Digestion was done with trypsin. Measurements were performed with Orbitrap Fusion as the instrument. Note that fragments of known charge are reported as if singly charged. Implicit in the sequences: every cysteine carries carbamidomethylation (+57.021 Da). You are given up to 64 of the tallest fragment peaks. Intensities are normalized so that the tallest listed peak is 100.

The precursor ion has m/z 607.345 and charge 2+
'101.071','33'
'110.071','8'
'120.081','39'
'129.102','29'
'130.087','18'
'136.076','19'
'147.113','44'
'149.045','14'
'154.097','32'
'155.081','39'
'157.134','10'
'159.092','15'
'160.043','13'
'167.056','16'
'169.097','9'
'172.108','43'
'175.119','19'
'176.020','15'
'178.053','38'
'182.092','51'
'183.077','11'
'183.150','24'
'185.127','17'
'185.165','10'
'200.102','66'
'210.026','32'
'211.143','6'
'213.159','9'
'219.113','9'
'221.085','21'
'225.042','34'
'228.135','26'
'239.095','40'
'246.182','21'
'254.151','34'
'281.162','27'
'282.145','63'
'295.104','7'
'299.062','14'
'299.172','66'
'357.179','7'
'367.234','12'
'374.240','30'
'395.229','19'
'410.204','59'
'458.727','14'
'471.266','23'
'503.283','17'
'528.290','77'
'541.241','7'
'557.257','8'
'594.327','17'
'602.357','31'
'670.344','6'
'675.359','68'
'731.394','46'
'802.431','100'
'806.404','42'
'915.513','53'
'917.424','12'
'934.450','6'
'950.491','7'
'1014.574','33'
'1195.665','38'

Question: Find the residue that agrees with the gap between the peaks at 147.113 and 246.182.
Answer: It works out to 99.069, which fits valine (V) (residue mass 99.068).

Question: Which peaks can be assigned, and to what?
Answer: 147.113 y1 | 246.182 y2 | 374.240 y4 | 503.283 y5 | 602.357 y6 | 731.394 y7 | 802.431 y8 | 915.513 y9 | 1014.574 y10 | 200.102 b2 | 299.172 b3 | 129.102 y1-H2O | 130.087 y1-NH3 | 182.092 b2-H2O | 183.077 b2-NH3 | 281.162 b3-H2O | 282.145 b3-NH3 | 395.229 b4-NH3 | 594.327 b6-H2O | 950.491 b10-H2O | 101.071 a1 | 172.108 a2 | 157.134 internal LA-CO | 185.127 internal LA | 185.165 internal VL-CO | 213.159 internal VL | 228.135 internal GAV | 357.179 internal VEGA

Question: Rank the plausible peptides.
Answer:
1) QAVLAEVEGAVK (prob. 99%)

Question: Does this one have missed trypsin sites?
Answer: Count: 0.

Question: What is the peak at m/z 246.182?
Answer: Identity of m/z 246.182: y2 - the last 2 residues (VK), charge 1+.

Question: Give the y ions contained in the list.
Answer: y1, y2, y4, y5, y6, y7, y8, y9 and y10.